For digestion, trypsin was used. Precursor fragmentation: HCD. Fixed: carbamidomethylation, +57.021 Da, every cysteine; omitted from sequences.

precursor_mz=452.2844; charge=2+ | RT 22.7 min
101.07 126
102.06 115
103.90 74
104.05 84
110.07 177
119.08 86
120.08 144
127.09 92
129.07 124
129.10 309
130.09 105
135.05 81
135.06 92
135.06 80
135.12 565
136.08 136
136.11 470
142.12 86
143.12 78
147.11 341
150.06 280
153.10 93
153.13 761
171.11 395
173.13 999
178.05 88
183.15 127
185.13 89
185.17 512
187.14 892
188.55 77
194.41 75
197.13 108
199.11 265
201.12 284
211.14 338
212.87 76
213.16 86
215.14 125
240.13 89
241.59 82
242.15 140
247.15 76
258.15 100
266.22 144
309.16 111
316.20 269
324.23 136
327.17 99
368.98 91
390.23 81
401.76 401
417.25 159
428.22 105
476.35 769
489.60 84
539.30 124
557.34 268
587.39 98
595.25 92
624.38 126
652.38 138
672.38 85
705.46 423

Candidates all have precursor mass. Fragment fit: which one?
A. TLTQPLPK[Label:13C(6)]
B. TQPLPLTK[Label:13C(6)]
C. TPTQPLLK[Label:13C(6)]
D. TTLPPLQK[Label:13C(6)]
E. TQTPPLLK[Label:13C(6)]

Selected: C, TPTQPLLK[Label:13C(6)]. Matches among the b and y ions: 3 for A, 3 for B, 7 for C, 2 for D and 5 for E.

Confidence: 99%
Fragment annotation: 101.07 -> imm Q, 135.12 -> y1-H2O, 136.11 -> y1-NH3, 153.13 -> y1, 171.11 -> a2, 199.11 -> b2, 266.22 -> y2, 309.16 -> PTQ-H2O internal, 324.23 -> PLL internal, 327.17 -> PTQ internal, 401.76 -> y7 2+, 428.22 -> b4, 476.35 -> y4, 587.39 -> y5-NH3, 705.46 -> y6